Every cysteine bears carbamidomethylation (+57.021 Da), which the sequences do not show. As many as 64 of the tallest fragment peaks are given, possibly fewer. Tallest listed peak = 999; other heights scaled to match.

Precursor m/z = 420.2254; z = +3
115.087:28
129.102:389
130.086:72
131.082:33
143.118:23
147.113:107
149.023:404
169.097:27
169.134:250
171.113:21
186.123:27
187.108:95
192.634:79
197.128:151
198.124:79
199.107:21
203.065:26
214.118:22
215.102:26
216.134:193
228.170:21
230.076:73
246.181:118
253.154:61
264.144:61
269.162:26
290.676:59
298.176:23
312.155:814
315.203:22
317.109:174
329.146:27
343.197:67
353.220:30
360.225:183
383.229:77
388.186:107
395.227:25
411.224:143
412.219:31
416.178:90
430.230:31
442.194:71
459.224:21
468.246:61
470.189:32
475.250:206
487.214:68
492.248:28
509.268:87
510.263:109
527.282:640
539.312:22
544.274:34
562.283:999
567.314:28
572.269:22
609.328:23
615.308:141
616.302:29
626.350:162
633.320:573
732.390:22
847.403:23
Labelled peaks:
147.113 → y1+ +K
246.181 → y2+ +V
360.225 → y3+ +N
475.250 → y4+ +D
562.283 → y5+ +S
633.320 → y6+ +A
732.390 → y7+ +V
216.134 → b2+ +SK
527.282 → b5+ +PVD
264.144 → b5++
626.350 → b6+ +V
129.102 → y1-H2O+
130.086 → y1-NH3+
228.170 → y2-H2O+
343.197 → y3-NH3+
544.274 → y5-H2O+
615.308 → y6-H2O+
198.124 → b2-H2O+
199.107 → b2-NH3+
395.227 → b4-NH3+
509.268 → b5-H2O+
609.328 → b6-NH3+
143.118 → int VA-CO
169.134 → int PV-CO
171.113 → int VA
186.123 → int NV-CO
187.108 → int VD-CO
197.128 → int PV
203.065 → int SD
214.118 → int NV
215.102 → int VD
230.076 → int DN
312.155 → int PVD
317.109 → int SDN
329.146 → int DNV
411.224 → int PVDV
416.178 → int SDNV
Possible identities: {"SKPVDVASDNVK": "99%"}
PTMs: none; Mass error: -1.7 ppm; Matched intensity: 80%; From protein: Trimeric intracellular cation channel type B (TMEM38B, Q9NVV0); Position in protein: 272-283; Taxon: Homo sapiens; Observed mass: 1257.654 Da; Stretches of unproven order: S1-K2, P3-D5

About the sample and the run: The sample was sourced from Homo sapiens. Fragmented using HCD.